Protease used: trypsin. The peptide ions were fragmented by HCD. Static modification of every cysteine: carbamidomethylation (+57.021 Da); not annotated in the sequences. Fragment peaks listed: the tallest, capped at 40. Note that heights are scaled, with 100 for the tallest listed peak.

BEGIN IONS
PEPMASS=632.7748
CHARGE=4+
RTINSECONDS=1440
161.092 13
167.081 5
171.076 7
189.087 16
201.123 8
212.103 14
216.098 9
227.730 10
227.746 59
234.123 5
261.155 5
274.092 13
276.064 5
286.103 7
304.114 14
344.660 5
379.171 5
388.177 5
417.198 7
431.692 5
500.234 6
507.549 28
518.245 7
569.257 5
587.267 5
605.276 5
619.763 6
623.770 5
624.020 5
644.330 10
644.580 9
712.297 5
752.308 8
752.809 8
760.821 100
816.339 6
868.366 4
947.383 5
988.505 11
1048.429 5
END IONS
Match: TSDLTSTSSQPNFNTCTQCHNK, 0.99
Calculated mass: 2527.0704 Da
Mass error: -0.1 ppm
Share of listed intensity explained: 62%
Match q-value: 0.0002
Precursor neutral mass: 2527.070 Da
Order not fixed by the main ion series: T1-S2, T7-S8, S9-Q10, N12-N14, C16-H20, N21-K22
Fragment matches:
- 760.821: y12++
- 507.549: y12+++
- 189.087: b2
- 304.114: b3
- 212.103: int. PN
- 161.092: a2
- 216.098: int. SQ
- 752.809: y12-NH3++ 13C
- 752.308: y12-NH3++
- 417.198: b4
- 286.103: b3-H2O
- 518.245: b5
- 171.076: b2-H2O
- 816.339: y13-NH3++
- 500.234: b5-H2O
- 261.155: y2
- 1048.429: y8
- 712.297: y11++
- 947.383: y7
- 587.267: b6-H2O
- 605.276: b6
- 868.366: y14++